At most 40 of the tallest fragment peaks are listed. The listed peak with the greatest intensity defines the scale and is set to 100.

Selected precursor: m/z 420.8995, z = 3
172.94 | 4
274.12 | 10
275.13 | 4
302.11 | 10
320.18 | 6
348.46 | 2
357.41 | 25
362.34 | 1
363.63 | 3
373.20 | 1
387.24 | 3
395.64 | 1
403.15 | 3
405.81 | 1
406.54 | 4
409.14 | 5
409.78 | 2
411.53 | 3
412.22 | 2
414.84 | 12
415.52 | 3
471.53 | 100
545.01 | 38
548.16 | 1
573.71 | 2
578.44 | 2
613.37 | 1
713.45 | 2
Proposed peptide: DGFIDPDKLLK (prob. 99%)
PTMs: none
Precursor error: +0.4 ppm
Share of listed intensity explained: 80%
Neutral mass: 1259.677 Da
Order not shown by the fragments: D1-G2, P6-K11
Annotated peaks:
172.94 | 4 [b2]
274.12 | 10 [n/a]
275.13 | 4 [n/a]
302.11 | 10 [b3-H2O]
320.18 | 6 [b3]
348.46 | 2 [n/a]
357.41 | 25 [y6^2]
362.34 | 1 [n/a]
363.63 | 3 [y9^3]
373.20 | 1 [n/a]
387.24 | 3 [n/a]
395.64 | 1 [n/a]
403.15 | 3 [n/a]
405.81 | 1 [n/a]
406.54 | 4 [n/a]
409.14 | 5 [n/a]
409.78 | 2 [n/a]
411.53 | 3 [n/a]
412.22 | 2 [n/a]
414.84 | 12 [y7^2]
415.52 | 3 [n/a]
471.53 | 100 [y8^2]
545.01 | 38 [y9^2]
548.16 | 1 [b5]
573.71 | 2 [n/a]
578.44 | 2 [n/a]
613.37 | 1 [n/a]
713.45 | 2 [y6]

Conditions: The study's record names Bathymodiolus thermophilus and Bathymodiolus azoricus. Sample conditions: material: gill tissue. Enzyme: trypsin. Fragment tolerance: 0.5 m/z.